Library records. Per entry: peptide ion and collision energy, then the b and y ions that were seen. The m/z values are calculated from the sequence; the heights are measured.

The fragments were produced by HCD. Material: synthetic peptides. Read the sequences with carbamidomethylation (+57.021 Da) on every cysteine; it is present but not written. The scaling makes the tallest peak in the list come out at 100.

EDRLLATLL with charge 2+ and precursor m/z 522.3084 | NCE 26
132.102,32.0% [y1]
245.186,32.0% [y2]
346.234,3.0% [y3]
349.695,2.0% [b6++]
400.219,14.0% [b7++]
401.178,1.0% [b3]
417.271,2.0% [y4]
456.761,6.0% [b8++]
514.262,3.0% [b4]
627.346,14.0% [b5]
698.383,27.0% [b6]
799.431,100.0% [b7]
912.515,66.0% [b8]

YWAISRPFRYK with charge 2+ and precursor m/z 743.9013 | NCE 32
147.113,21.9% [y1]
310.176,12.5% [y2]
350.150,100.0% [b2]
421.187,81.2% [b3]
466.277,6.2% [y3]
477.269,9.4% [y7++]
533.811,6.2% [y8++]
534.271,9.4% [b4]
569.330,12.5% [y9++]
589.317,93.8% [b9++]
662.370,15.6% [y10++]
670.849,25.0% [b10++]
710.398,62.5% [y5]
777.404,28.1% [b6]
953.532,9.4% [y7]
1137.653,12.5% [y9]
1177.626,6.2% [b9]

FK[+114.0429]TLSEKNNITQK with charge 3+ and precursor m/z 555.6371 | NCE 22
147.113,14.0% [y1]
275.171,4.0% [y2]
359.198,6.0% [y6++]
376.219,8.0% [y3]
390.214,16.0% [b2]
423.246,9.0% [y7++]
474.761,4.0% [b7++]
487.767,3.0% [y8++]
489.303,5.0% [y4]
491.261,4.0% [b3]
531.283,14.0% [y9++]
531.783,10.0% [b8++]
587.825,9.0% [y10++]
588.804,9.0% [b9++]
603.346,8.0% [y5]
604.345,7.0% [b4]
638.349,100.0% [y11++]
645.346,11.0% [b10++]
695.870,11.0% [b11++]
717.389,19.0% [y6]
759.418,19.0% [y12++]
759.899,27.0% [b12++]
820.420,10.0% [b6]
948.515,3.0% [b7]

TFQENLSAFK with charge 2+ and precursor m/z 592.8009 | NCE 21
147.113,8.0% [y1]
249.123,63.0% [b2]
294.181,8.0% [y2]
365.218,7.0% [y3]
377.182,13.0% [b3]
452.250,19.0% [y4]
468.743,63.0% [y8++]
506.225,6.0% [b4]
542.277,22.0% [y9++]
565.334,5.0% [y5]
620.267,2.0% [b5]
679.377,15.0% [y6]
733.352,5.0% [b6]
808.420,40.0% [y7]
820.384,2.0% [b7]
891.421,2.0% [b8]
936.479,100.0% [y8]
1038.489,3.0% [b9]
1083.547,1.0% [y9]

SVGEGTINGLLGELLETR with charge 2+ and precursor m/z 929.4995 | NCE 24
175.119,16.0% [y1]
187.108,10.0% [b2]
276.167,20.0% [y2]
373.172,9.0% [b4]
405.209,21.0% [y3]
518.293,23.0% [y4]
531.241,10.0% [b6]
631.377,18.0% [y5]
644.325,11.0% [b7]
743.417,9.0% [y14++]
760.420,15.0% [y6]
815.389,11.0% [b9]
817.441,90.0% [y7]
836.449,44.0% [y16++]
928.473,13.0% [b10]
930.525,56.0% [y8]
1041.557,16.0% [b11]
1043.609,14.0% [y9]
1100.631,59.0% [y10]
1214.674,100.0% [y11]
1227.622,13.0% [b13]
1327.758,37.0% [y12]
1428.806,16.0% [y13]
1485.827,24.0% [y14]
1671.891,13.0% [y16]

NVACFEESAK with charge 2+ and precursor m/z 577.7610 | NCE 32
147.113,5.0% [y1]
214.119,49.0% [b2]
218.150,3.0% [y2]
285.156,13.0% [b3]
305.182,16.0% [y3]
434.225,13.0% [y4]
435.687,5.0% [y7++]
563.267,12.0% [y5]
710.336,24.0% [y6]
870.366,34.0% [y7]
941.403,100.0% [y8]
1040.472,2.0% [y9]

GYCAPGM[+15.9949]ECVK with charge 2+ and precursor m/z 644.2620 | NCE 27
147.113,2.0% [y1]
221.092,8.0% [b2]
381.123,32.0% [b3]
406.212,2.0% [y3]
418.686,19.0% [y7++]
452.160,6.0% [b4]
454.204,2.0% [y8++]
534.220,13.0% [y9++]
535.254,2.0% [y4]
739.311,5.0% [y6]
836.364,100.0% [y7]
907.401,27.0% [y8]
1067.432,8.0% [y9]

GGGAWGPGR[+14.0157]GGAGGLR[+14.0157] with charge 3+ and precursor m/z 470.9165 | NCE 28
115.050,2.0% [b2]
172.072,12.0% [b3]
189.135,3.0% [y1]
243.109,6.0% [b4]
414.744,1.0% [y9++]
429.188,4.0% [b5]
463.270,31.0% [y10++]
486.210,2.0% [b6]
491.781,100.0% [y11++]
584.820,75.0% [y12++]
601.342,3.0% [y7]
620.339,5.0% [y13++]
648.850,5.0% [y14++]

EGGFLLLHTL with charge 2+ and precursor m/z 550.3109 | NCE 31
132.102,5.0% [y1]
187.071,6.0% [b2]
233.150,8.0% [y2]
244.093,13.0% [b3]
355.234,8.0% [y6++]
370.208,100.0% [y3]
391.161,9.0% [b4]
483.293,53.0% [y4]
596.377,89.0% [y5]
617.329,7.0% [b6]
709.461,77.0% [y6]
913.551,9.0% [y8]
970.572,12.0% [y9]

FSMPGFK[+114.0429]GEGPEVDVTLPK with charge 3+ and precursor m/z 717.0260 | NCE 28
147.113,1.0% [y1]
235.108,15.0% [b2]
244.166,20.0% [y2]
357.250,3.0% [y3]
366.148,1.0% [b3]
458.297,3.0% [y4]
499.282,10.0% [y9++]
527.793,3.0% [y10++]
557.366,4.0% [y5]
672.393,8.0% [y6]
741.894,5.0% [y13++]
771.461,7.0% [y7]
815.428,3.0% [y14++]
843.938,4.0% [y15++]
892.465,100.0% [y16++]
900.504,3.0% [y8]
909.429,1.0% [b7]
957.985,8.0% [y17++]
997.556,5.0% [y9]
1001.501,3.0% [y18++]
1054.578,7.0% [y10]
1095.493,1.0% [b9]
1152.514,1.0% [b10]
1183.620,1.0% [y11]
1240.642,6.0% [y12]

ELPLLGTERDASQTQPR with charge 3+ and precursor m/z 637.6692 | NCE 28
243.134,7.0% [b2]
272.172,1.0% [y2]
340.187,2.0% [b3]
453.271,2.0% [b4]
501.278,2.0% [y4]
529.771,2.0% [y9++]
566.355,1.0% [b5]
594.292,3.0% [y10++]
629.337,1.0% [y5]
644.816,7.0% [y11++]
673.326,86.0% [y12++]
716.369,2.0% [y6]
729.868,83.0% [y13++]
786.410,25.0% [y14++]
787.406,5.0% [y7]
834.937,100.0% [y15++]